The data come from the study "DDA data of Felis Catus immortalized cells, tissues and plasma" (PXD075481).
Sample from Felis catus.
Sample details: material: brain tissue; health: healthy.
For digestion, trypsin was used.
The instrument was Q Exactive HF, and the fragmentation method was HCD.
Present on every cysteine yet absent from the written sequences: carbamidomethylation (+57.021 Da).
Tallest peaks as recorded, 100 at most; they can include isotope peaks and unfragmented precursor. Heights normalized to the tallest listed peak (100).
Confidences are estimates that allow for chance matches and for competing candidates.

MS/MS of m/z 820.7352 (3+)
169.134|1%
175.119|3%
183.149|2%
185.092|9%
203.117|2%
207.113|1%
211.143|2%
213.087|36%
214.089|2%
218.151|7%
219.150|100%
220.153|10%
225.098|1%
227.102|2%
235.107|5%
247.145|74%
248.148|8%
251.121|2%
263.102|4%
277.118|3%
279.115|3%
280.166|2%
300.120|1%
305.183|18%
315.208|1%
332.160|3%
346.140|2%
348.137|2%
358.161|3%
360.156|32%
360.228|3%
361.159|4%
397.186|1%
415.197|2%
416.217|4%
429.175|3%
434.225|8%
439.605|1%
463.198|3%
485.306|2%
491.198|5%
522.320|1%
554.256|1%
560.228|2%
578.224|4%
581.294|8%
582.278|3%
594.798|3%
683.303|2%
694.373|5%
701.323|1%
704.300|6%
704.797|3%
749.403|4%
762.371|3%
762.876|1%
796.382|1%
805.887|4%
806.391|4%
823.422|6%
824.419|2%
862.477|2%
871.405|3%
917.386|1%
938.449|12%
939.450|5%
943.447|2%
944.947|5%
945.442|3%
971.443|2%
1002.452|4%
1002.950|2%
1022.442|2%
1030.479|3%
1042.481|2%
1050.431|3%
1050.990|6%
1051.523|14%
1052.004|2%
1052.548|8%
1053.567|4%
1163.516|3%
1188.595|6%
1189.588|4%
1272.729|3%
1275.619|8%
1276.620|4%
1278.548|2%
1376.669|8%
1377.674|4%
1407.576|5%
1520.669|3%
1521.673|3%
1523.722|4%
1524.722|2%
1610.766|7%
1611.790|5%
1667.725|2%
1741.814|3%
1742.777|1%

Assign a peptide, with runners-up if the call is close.
#1 FVIPDFMSFTSHIDELFESAK - 99%

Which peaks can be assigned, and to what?
183.149 (IP-CO internal) | 185.092 (PD-CO internal) | 207.113 (SF-CO internal) | 211.143 (IP internal) | 213.087 (PD internal) | 214.089 (PD internal 13C) | 218.151 (y2+) | 219.150 (a2+) | 220.153 (a2+ 13C) | 225.098 (SH internal) | 235.107 (SF internal) | 247.145 (b2+) | 248.148 (b2+ 13C) | 251.121 (FM-CO internal) | 263.102 (DF internal) | 277.118 (FE internal) | 279.115 (FM internal) | 305.183 (y3+) | 358.161 (IDE internal) | 360.156 (PDF internal) | 360.228 (b3+) | 361.159 (PDF internal 13C) | 416.217 (y4-H2O+) | 434.225 (y4+) | 491.198 (PDFM internal) | 578.224 (PDFMS internal) | 581.294 (y5+) | 594.798 (y10++) | 694.373 (y6+) | 762.371 (y13++) | 762.876 (y13++ 13C) | 805.887 (y14++) | 806.391 (y7-NH3+) | 823.422 (y7+) | 824.419 (y7+ 13C) | 871.405 (y15++) | 938.449 (y8+) | 939.450 (y8+ 13C) | 944.947 (y16++) | 945.442 (y16++ 13C) | 1002.452 (y17++) | 1002.950 (y17++ 13C) | 1042.481 (y18-NH3++) | 1050.990 (y18++) | 1051.523 (y9+) | 1188.595 (y10+) | 1189.588 (y10+ 13C) | 1275.619 (y11+) | 1276.620 (y11+ 13C) | 1376.669 (y12+) | 1377.674 (y12+ 13C) | 1523.722 (y13+) | 1524.722 (y13+ 13C) | 1610.766 (y14+) | 1741.814 (y15+)

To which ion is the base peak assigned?
The peak at m/z 219.150 is assigned to a2+, which represents the first 2 residues (FV), charge 1+, minus CO.